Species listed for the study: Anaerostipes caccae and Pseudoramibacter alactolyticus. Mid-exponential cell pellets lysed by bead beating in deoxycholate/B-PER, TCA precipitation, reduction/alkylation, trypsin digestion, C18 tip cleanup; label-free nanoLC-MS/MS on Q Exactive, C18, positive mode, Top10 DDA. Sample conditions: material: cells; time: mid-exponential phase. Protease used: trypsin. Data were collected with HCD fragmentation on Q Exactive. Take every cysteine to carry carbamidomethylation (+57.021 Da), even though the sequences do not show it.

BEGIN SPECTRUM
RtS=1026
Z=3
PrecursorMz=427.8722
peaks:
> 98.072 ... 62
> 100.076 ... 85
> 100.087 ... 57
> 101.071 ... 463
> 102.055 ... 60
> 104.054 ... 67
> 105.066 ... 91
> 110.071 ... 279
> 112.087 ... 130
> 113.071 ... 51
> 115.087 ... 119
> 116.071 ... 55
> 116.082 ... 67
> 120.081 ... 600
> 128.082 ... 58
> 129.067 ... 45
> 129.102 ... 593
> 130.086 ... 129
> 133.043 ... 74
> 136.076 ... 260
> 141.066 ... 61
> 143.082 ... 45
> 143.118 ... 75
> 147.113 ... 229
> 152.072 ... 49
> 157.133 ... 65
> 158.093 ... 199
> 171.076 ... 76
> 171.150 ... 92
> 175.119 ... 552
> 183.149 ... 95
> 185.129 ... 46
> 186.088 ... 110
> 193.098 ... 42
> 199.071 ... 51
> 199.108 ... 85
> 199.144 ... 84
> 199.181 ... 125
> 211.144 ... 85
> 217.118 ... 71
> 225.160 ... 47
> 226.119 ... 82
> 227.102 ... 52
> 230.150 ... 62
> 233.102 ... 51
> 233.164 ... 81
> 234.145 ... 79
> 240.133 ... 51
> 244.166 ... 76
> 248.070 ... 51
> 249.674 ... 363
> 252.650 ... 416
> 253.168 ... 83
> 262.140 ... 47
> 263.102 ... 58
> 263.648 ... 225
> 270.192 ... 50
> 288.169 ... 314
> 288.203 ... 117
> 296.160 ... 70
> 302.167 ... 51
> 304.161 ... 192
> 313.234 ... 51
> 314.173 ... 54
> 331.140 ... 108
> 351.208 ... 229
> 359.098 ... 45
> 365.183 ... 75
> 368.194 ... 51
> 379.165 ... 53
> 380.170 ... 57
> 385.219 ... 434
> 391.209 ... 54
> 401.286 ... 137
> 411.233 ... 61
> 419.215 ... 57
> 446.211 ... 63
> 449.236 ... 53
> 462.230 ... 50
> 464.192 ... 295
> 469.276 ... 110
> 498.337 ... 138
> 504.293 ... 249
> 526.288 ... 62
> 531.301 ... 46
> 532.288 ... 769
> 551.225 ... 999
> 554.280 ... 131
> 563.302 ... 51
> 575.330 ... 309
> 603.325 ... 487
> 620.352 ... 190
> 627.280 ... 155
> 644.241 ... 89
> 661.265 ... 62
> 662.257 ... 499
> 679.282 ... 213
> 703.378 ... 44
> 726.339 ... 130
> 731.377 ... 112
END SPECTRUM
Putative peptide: IRDFAQSCER (prob. 99%)
Chemical formula: C52H84N18O18S | Calculated monoisotopic mass: 1280.5932 Da | Precursor mass error: +1.2 ppm | Explained intensity: 47% | Protein match: Nitroreductase family protein (ANACAC_00988, B0MBG7) | Residues: 31-40 | Neutral mass: 1280.595 Da | Order not fixed by the main ion series: I1-R2
Fragment matches:
m/z 175.119: y1+
m/z 304.161: y2+
m/z 464.192: y3+
m/z 551.225: y4+
m/z 679.282: y5+
m/z 270.192: b2+
m/z 385.219: b3+
m/z 532.288: b4+
m/z 603.325: b5+
m/z 302.167: b5++
m/z 731.377: b6+
m/z 158.093: y1-NH3+
m/z 661.265: y5-H2O+
m/z 662.257: y5-NH3+
m/z 331.140: y5-H2O++
m/z 253.168: b2-NH3+
m/z 368.194: b3-NH3+
m/z 504.293: a4+
m/z 575.330: a5+
m/z 101.071: imm. Q
m/z 102.055: imm. E
m/z 112.087: imm. R-NH3
m/z 120.081: imm. F
m/z 133.043: imm. C(cam)